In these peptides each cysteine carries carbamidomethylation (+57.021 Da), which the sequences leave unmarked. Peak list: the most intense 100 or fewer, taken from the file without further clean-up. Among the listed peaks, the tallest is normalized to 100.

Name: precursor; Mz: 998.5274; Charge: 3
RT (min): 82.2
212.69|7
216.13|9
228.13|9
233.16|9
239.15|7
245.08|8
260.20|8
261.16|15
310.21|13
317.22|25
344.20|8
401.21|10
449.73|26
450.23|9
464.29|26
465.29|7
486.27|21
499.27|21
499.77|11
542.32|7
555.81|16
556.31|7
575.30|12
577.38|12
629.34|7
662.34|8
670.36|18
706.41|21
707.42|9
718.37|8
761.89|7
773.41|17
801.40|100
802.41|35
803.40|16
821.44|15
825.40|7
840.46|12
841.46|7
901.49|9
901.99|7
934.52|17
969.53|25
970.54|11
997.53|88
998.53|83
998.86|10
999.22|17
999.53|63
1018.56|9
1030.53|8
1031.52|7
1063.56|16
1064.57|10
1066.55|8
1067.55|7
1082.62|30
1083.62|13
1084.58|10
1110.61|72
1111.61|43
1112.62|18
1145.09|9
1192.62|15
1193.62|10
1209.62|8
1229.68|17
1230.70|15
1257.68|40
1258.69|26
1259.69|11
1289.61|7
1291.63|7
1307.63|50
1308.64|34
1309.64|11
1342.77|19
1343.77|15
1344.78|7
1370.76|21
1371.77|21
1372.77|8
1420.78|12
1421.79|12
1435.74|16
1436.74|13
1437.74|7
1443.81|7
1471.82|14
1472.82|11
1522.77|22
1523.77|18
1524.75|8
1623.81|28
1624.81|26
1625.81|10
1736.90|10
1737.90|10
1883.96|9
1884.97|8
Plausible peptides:
* VRQQSAMPVIFLTSKDEEIDELFGLK, near certain
Calculated monoisotopic mass: 2992.5580 Da
Bonds covered: 19 of 25
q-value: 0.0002
Labelled peaks:
260.20 → y2
317.22 → y3
464.29 → y4
577.38 → y5
706.41 → y6
821.44 → y7
934.52 → y8
1063.56 → y9
1192.62 → y10
1307.63 → y11
1435.74 → y12
718.37 → y12^2
1522.77 → y13
761.89 → y13^2
1623.81 → y14
1736.90 → y15
1883.96 → y16
670.36 → b6
801.40 → b7
401.21 → b7^2
449.73 → b8^2
499.27 → b9^2
1110.61 → b10
555.81 → b10^2
1257.68 → b11
629.34 → b11^2
1370.76 → b12
1471.82 → b13
901.49 → b16^2
1030.53 → b18^2
1289.61 → y11-H2O
803.40 → y14-H2O^2
239.15 → b2-NH3
773.41 → a7
1082.62 → a10
1229.68 → a11
1342.77 → a12
1443.81 → a13
998.53 → parent^3
216.13 → internal-SK
233.16 → internal-IF-CO
245.08 → internal-DE
261.16 → internal-IF
310.21 → internal-PVI
450.23 → b8^2 iso1
465.29 → y4 iso1
499.77 → b9^2 iso1
556.31 → b10^2 iso1
707.42 → y6 iso1
802.41 → b7 iso1
901.99 → b16^2 iso1
998.86 → parent^3 iso1
1064.57 → y9 iso1
1083.62 → a10 iso1
1111.61 → b10 iso1
1112.62 → b10 iso2
1193.62 → y10 iso1
1258.69 → b11 iso1
1259.69 → b11 iso2
1308.64 → y11 iso1
1309.64 → y11 iso2
1343.77 → a12 iso1
1344.78 → a12 iso2
1371.77 → b12 iso1
1372.77 → b12 iso2
1436.74 → y12 iso1
1437.74 → y12 iso2
1472.82 → b13 iso1
1523.77 → y13 iso1
1624.81 → y14 iso1
1625.81 → y14 iso2
1737.90 → y15 iso1
1884.97 → y16 iso1

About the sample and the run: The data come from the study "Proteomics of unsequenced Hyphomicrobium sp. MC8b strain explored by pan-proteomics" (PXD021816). Sample source (organism): Hyphomicrobium sp. MC8b. Differential label-free shotgun proteomics of the unsequenced dichloromethane-degrading bacterium Hyphomicrobium sp. MC8b grown with dichloromethane or methanol as sole carbon source (five biological replicates each in the study), searched against a pan-proteome database of 13 Hyphomicrobium genomes. The aim was to identify proteins needed for dichloromethane degradation, notably the DcmA dehalogenase. The sample: strain: MC8b; material: cells; medium: mineral minimal medium; time: exponential phase; genome: PRJEB40967. Enzymatic digestion was performed using trypsin. The data come from Q Exactive HF.